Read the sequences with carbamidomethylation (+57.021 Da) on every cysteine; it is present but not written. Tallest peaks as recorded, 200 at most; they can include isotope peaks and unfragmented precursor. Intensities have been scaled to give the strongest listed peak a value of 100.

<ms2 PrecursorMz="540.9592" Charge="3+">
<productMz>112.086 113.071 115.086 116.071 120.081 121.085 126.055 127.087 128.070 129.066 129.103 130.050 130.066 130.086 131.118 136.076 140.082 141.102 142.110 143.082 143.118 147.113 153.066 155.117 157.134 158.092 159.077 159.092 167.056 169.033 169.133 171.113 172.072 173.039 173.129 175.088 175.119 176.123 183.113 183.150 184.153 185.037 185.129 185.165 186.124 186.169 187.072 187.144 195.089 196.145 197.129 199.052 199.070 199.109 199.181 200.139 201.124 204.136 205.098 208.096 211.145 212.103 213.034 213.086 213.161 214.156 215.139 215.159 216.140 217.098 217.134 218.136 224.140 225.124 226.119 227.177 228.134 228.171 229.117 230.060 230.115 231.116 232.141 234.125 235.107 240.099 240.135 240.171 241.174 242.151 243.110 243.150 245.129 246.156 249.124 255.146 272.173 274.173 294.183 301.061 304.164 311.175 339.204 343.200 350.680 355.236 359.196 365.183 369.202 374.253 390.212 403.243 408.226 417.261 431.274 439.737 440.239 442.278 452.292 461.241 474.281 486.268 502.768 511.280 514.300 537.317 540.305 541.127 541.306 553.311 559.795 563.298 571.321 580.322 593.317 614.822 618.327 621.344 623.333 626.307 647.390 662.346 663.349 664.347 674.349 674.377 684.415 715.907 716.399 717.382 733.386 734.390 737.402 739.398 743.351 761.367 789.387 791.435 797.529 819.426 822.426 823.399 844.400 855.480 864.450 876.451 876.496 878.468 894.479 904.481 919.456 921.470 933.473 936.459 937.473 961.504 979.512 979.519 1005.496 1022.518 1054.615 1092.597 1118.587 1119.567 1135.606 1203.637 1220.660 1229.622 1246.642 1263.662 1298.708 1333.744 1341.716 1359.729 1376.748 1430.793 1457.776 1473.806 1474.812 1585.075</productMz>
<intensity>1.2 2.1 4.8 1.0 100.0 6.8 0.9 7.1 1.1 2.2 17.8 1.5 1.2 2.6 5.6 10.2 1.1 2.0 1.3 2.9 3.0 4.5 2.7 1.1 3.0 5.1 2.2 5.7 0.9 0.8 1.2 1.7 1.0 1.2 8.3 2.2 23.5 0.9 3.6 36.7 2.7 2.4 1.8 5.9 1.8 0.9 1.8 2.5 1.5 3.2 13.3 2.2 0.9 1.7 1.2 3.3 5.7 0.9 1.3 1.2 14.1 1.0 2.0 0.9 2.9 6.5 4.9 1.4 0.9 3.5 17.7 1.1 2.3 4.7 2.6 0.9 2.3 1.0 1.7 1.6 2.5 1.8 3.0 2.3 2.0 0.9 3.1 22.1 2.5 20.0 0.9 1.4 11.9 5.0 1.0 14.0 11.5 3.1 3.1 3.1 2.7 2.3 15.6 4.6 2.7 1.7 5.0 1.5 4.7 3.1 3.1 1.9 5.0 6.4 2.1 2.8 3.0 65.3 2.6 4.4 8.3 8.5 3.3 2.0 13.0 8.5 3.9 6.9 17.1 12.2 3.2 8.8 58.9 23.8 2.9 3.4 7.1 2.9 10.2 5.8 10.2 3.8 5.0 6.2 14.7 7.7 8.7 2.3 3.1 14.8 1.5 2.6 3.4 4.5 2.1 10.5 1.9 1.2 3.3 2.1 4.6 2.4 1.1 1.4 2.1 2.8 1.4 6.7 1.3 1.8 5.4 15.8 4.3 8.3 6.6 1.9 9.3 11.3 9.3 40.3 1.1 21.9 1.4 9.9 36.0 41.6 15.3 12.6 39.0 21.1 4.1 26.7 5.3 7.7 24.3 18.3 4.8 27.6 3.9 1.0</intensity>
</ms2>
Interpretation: FPLQLTGFHYK(carb)AR (0.90)
Modified residues: carbamylation on K11 | Calculated mass: 1619.8572 Da | Precursor error: -0.9 ppm | Intensity explained: 36% | Bonds covered: 12 of 12
Fragment assignments:
120.081 → immonium F
1022.518 → y8
1246.642 → y10-17
1135.606 → y9
1473.806 → y12
1376.748 → y11
580.322 → y4
175.119 → y1
1263.662 → y10
217.134 → a2
921.470 → y7
339.204 → int. PLQ
717.382 → y5
245.129 → b2
136.076 → immonium Y
623.333 → y10-18^2+
1005.496 → y8-17
563.298 → y4-17
486.268 → b4
1359.729 → y11-17
121.085 → immonium F 13C
417.261 → y3
158.092 → y1-17
246.156 → y2
359.196 → y5^2+
343.200 → int. QLT
461.241 → y7^2+
1474.812 → y12 13C
737.402 → y12^2+
559.795 → y9-17^2+
350.680 → y5-17^2+
452.292 → int. PLQL
864.450 → y6
355.236 → int. LQL
1118.587 → y9-17
112.086 → immonium R-17
218.136 → a2 13C
176.123 → y1 13C

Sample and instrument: The material is from Enterobacter cloacae. Conditions of this sample: strain: ATCC 23355; material: cell lysate; extract: streptavidin enrichment of click-labelled proteins. The peptides come from proteins digested with trypsin. Measured on Q Exactive Plus. The software merged each recognised isotope cluster into one peak at charge 1.